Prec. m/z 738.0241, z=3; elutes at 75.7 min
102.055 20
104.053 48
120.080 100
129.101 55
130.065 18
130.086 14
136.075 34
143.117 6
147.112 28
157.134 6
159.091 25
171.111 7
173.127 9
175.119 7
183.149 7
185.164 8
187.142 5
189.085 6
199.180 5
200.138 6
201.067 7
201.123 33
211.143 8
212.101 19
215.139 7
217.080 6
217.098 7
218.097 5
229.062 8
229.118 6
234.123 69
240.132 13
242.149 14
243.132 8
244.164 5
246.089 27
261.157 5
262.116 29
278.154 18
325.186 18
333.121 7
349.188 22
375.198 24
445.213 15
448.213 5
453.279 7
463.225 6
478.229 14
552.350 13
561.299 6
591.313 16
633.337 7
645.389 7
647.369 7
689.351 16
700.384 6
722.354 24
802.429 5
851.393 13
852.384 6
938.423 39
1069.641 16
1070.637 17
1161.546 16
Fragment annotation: y1-H2O+ 129.101 | imm M 104.053 | y8+ 938.423 | y1+ 147.112 | b2+ 246.089 | y6+ 722.354 | y3+ 349.188 | imm E 102.055 | y2+ 278.154 | b10+ 1161.546 | y5+ 591.313 | y4+ 478.229 | y1-NH3+ 130.086 | y7+ 851.393 | b2-NH3+ 229.062 | b3+ 333.121 | a2+ 218.097
Putative IDs:
1. MNSLEKIETDLSEMIEAMK 0.99
PTMs: none; Chemical formula: C92H158N22O34S3; Calculated mass: 2211.0473 Da; Precursor mass error: +1.4 ppm; Measured neutral mass: 2211.050 Da; Order taken from the database: M1-N2, L4-D10

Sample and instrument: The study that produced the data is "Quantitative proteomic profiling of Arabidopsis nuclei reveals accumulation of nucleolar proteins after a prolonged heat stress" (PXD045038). The sample comes from Arabidopsis thaliana. Conditions of this sample: strain: Col-0; material: seedling nuclei; time: 15-day-old seedlings; medium: MS medium with 1% sucrose; extract: nuclear protein extract. Protein digestion was performed with trypsin. Recorded on Q Exactive Plus.